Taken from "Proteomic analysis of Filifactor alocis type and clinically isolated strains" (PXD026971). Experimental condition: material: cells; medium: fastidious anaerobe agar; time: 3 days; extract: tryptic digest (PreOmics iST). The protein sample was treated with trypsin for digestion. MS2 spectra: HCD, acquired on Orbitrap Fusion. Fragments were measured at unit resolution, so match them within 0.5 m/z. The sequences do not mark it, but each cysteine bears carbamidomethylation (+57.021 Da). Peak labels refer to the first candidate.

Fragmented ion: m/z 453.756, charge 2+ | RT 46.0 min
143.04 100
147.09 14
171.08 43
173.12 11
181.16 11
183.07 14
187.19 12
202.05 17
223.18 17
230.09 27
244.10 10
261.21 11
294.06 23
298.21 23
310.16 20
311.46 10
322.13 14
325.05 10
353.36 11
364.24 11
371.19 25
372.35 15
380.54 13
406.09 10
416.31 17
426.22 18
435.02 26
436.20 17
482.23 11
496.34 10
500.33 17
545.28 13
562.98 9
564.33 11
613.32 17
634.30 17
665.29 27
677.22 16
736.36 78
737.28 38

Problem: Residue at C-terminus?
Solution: K, that is, lysine.

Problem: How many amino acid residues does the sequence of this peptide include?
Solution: The peptide is 9 residues long.

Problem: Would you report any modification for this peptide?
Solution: No, nothing to report.

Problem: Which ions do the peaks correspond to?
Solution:
m/z 143.04: a_2
m/z 147.09: y_1
m/z 171.08: b_2
m/z 261.21: y_4^2
m/z 294.06: y_2
m/z 482.23: b_6-H2O
m/z 500.33: b_6
m/z 613.32: b_7
m/z 665.29: y_6
m/z 736.36: y_7
m/z 737.28: y_7+i

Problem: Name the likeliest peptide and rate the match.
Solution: {"AVAGSNLFK": 0.99}

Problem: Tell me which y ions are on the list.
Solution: y1, y2, y4, y6 and y7.